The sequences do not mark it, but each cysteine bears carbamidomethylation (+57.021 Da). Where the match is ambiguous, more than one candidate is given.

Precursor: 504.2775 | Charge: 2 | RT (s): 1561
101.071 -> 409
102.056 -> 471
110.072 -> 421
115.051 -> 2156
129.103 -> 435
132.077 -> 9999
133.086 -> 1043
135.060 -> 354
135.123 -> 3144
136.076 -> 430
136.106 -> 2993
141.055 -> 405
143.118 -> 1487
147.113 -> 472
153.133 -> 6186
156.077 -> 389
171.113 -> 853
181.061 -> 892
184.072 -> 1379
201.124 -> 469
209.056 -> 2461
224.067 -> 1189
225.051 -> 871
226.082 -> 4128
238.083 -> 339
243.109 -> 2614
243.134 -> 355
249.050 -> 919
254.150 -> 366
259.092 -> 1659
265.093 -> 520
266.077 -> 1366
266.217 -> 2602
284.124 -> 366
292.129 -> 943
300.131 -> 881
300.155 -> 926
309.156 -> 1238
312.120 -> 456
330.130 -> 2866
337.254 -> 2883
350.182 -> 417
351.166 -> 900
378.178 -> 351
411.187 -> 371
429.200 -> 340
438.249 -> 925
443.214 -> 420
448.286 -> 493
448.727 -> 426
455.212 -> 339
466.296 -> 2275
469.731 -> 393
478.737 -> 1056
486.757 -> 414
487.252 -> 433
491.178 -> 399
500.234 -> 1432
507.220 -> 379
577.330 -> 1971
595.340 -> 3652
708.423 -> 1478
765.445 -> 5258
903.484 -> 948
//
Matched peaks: imm. Q = 101.071, imm. E = 102.056, y1-H2O = 135.123, y1-NH3 = 136.106, internal-GI-CO = 143.118, y1 = 153.133, internal-GI = 171.113, b2-NH3 = 226.082, b2 = 243.109, internal-IE = 243.134, internal-EE = 259.092, y2 = 266.217, b3 = 300.131, internal-GIE = 300.155, internal-EEA-H2O = 312.120, internal-EEA = 330.130, y3 = 337.254, internal-GIEE = 429.200, y8-H2O^2+ = 438.249, internal-IEEA = 443.214, y4-H2O = 448.286, y4 = 466.296, y5-H2O = 577.330, y5 = 595.340, y6 = 708.423, y7 = 765.445
Sequence: NQGIEEALK(+6.02) (confident)
Theoretical neutral mass: 1006.5391 Da
Precursor error: +1.4 ppm
Matched intensity: 58%
Cleavages seen: 7 of 8
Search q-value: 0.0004

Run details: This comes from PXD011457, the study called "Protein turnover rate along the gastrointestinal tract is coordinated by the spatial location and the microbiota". In terms of species, the sample is from Mus musculus. Sample conditions: treatment: germ-free. Digested with trypsin. How were the ions fragmented? By HCD.